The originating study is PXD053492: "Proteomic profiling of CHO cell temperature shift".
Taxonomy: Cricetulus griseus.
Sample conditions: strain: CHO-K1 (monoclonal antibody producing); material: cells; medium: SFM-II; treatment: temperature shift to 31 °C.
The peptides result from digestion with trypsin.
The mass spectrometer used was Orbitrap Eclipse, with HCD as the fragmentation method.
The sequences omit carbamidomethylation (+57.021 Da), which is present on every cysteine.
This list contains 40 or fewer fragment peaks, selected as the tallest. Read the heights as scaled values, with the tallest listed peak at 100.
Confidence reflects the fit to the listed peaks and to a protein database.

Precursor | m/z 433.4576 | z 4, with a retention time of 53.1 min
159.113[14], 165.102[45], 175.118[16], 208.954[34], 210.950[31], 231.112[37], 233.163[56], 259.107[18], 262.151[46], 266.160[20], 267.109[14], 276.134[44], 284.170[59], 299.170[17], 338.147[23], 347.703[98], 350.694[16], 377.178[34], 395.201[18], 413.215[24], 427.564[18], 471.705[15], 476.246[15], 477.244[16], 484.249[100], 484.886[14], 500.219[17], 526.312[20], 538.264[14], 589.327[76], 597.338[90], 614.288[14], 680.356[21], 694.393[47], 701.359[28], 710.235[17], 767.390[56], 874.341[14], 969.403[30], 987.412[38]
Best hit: FLQDHGSDSFLAEHK
Match confidence: good
Chemical formula: C77H111N21O25 | Calculated mass: 1729.8060 Da | Precursor error: -2.7 ppm | Cleavages seen: 6 of 14 | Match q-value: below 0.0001 | Species: Cricetulus griseus | Neutral mass: 1729.801 Da | Order not shown by the fragments: F1-D4, H5-S9, H14-K15
Ions assigned: 284.17 y2, 413.22 y3, 484.25 y4, 597.34 y5, 299.17 y5^2+, 614.29 y11^2+, 987.41 b9, 266.16 y2-H2O, 395.20 y3-H2O, 969.40 b9-H2O, 233.16 a2, 338.15 int AEH